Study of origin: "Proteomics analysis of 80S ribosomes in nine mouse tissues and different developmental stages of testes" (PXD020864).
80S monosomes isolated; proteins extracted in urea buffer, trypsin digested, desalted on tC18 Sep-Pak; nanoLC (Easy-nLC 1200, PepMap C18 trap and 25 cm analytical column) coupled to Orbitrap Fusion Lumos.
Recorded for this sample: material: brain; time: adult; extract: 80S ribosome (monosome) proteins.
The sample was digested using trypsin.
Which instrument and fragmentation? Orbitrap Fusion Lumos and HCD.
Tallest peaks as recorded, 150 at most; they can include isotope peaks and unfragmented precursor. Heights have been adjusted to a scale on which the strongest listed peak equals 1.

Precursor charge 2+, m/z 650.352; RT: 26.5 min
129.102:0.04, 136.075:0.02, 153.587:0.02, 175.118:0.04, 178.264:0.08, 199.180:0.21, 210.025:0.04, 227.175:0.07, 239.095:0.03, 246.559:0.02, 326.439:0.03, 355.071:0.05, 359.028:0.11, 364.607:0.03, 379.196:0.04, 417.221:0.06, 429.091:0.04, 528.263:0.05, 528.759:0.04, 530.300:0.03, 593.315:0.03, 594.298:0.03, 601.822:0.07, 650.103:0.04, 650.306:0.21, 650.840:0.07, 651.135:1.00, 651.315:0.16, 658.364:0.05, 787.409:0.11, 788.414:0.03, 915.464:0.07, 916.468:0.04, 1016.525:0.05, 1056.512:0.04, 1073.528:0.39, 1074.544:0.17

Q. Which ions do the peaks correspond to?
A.
ion	m/z
y1	175.118
a2	199.180
b2	227.175
y3	417.221
y9-H2O++	528.263
y9-NH3++	528.759
y4	530.300
y5	658.364
y6	787.409
y6 iso1	788.414
y7	915.464
y7 iso1	916.468
y8	1016.525
y9-NH3	1056.512
y9	1073.528

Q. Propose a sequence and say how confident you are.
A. IIGTQEQLNQR - very strong

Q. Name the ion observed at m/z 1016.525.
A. m/z 1016.525 is labelled y8, which refers to the last 8 residues (TQEQLNQR), charge 1+.

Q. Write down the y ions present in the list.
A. y1, y3, y4, y5, y6, y7, y8 and y9.

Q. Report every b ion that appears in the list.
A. b2.

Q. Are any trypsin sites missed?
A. None present.